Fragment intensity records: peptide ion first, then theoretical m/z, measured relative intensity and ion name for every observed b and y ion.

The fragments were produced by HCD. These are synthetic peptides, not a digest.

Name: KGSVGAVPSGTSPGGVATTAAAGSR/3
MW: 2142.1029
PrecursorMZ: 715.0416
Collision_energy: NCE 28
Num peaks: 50
175.119 20 y1
186.124 9 b2
262.151 20 y2
273.156 6 b3
317.169 12 y7^2+
319.172 107 y3
348.706 7 b8^2+
367.693 12 y8^2+
372.224 21 b4
390.210 123 y4
392.222 9 b9^2+
403.212 9 y9^2+
420.732 10 b10^2+
429.246 11 b5
461.247 214 y5
471.256 53 b11^2+
500.283 88 b6
514.772 23 b12^2+
532.284 233 y6
558.294 999 y13^2+
563.299 14 b13^2+
591.809 35 b14^2+
599.351 631 b7
601.810 140 y14^2+
620.320 115 b15^2+
633.331 248 y7
669.854 68 b16^2+
680.844 4 y16^2+
705.373 46 b17^2+
724.360 4 y17^2+
734.379 400 y8
755.897 21 b18^2+
772.887 111 y18^2+
783.436 43 b9
805.416 553 y9
806.420 199 b19^2+
822.421 14 y19^2+
840.457 57 b10
877.458 5 b21^2+
904.485 60 y10
941.505 104 b11
961.506 60 y11
1018.528 99 y12
1028.537 372 b12
1115.580 243 y13
1182.611 19 b14
1202.612 17 y14
1239.633 53 b15
1338.701 23 b16
1409.738 10 b17

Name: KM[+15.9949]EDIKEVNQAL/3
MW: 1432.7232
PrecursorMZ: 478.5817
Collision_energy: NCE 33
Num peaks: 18
132.102 999 y1
203.139 255 y2
260.607 23 b4^2+
276.138 85 b2
381.197 73 b6^2+
405.180 52 b3
445.718 167 b7^2+
495.252 362 b8^2+
520.207 255 b4
552.274 264 b9^2+
616.303 108 b10^2+
633.291 273 b5
651.822 20 b11^2+
653.321 36 y11^2+
761.386 39 b6
890.429 23 b7
989.497 28 b8
1103.540 8 b9

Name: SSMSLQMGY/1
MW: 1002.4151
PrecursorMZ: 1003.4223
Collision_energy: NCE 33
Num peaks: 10
175.071 223 b2
182.081 316 y1
239.103 907 y2
306.112 445 b3
370.143 359 y3
393.144 999 b4
498.202 228 y4
506.228 465 b5
634.286 257 b6
765.327 206 b7

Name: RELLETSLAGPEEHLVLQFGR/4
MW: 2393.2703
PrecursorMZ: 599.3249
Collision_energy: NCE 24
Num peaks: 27
175.119 23 y1
321.184 36 b5^2+
371.708 27 b6^2+
399.235 40 b3
415.224 59 b7^2+
442.238 82 y11^3+
461.246 36 y12^3+
471.766 69 b8^2+
484.925 40 y13^3+
507.285 130 b9^2+
512.319 58 b4
549.806 45 y9^2+
584.322 27 b11^2+
585.313 38 y16^3+
614.328 33 y10^2+
620.352 60 y5
641.362 182 b5
662.854 362 y11^2+
691.365 927 y12^2+
719.420 51 y6
726.883 999 y13^2+
742.409 70 b6
783.425 194 y14^2+
826.941 137 y15^2+
829.441 246 b7
877.465 41 y16^2+
942.525 117 b8

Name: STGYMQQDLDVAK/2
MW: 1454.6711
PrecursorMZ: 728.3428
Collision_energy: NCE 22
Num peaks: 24
147.113 332 y1
189.087 486 b2
218.150 476 y2
246.108 171 b3
317.218 192 y3
409.172 466 b4
432.245 293 y4
524.261 227 y9^2+
540.212 238 b5
545.329 240 y5
605.792 217 y10^2+
634.303 670 y11^2+
660.356 291 y6
668.271 132 b6
684.827 185 y12^2+
788.415 696 y7
796.329 90 b7
916.473 900 y8
1024.440 73 b9
1047.514 999 y9
1139.467 146 b10
1210.577 126 y10
1267.599 298 y11
1309.573 137 b12